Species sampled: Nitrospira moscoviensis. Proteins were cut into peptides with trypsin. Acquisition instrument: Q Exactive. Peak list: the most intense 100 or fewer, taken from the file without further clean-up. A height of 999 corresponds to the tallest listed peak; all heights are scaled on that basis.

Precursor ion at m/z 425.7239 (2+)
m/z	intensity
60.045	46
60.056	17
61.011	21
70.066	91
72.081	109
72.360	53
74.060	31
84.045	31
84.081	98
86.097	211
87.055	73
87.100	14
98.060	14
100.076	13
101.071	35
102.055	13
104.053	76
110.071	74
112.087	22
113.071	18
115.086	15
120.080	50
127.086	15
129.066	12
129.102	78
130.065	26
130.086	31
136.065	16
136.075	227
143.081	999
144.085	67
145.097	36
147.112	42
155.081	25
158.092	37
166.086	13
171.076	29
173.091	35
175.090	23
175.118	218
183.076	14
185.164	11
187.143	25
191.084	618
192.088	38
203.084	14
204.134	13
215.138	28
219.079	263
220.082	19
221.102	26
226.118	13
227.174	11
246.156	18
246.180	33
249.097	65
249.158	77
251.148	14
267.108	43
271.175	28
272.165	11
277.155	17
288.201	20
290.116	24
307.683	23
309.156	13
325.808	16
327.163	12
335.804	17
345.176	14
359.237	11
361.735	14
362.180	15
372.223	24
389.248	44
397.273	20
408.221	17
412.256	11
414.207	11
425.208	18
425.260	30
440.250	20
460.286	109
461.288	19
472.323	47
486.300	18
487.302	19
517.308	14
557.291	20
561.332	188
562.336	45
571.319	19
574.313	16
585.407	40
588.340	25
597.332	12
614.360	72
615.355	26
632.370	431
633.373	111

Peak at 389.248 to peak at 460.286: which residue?
The gap amounts to 71.038; the matching residue is alanine (A) at residue mass 71.037.

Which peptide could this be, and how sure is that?
SMATATLR
Conf.: 0.99
Lower-ranked matches: nothing close

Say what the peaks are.
60.045 = a1 | 74.060 = Imm-T | 86.097 = Imm-L/I | 87.100 = Imm-L/I+i | 104.053 = Imm-M | 112.087 = Imm-R-NH3 | 145.097 = AT-CO internal | 155.081 = AT-H2O internal | 158.092 = y1-NH3 | 173.091 = AT internal | 175.090 = MA-CO internal | 175.118 = y1 | 187.143 = TL-CO internal | 191.084 = a2 | 192.088 = a2+i | 203.084 = MA internal | 215.138 = TL internal | 219.079 = b2 | 220.082 = b2+i | 271.175 = y2-NH3 | 272.165 = y5-H2O^2 | 288.201 = y2 | 290.116 = b3 | 307.683 = y6-H2O^2 | 345.176 = ATAT internal | 372.223 = y3-NH3 | 389.248 = y3 | 460.286 = y4 | 461.288 = y4+i | 561.332 = y5 | 562.336 = y5+i | 614.360 = y6-H2O | 632.370 = y6 | 633.373 = y6+i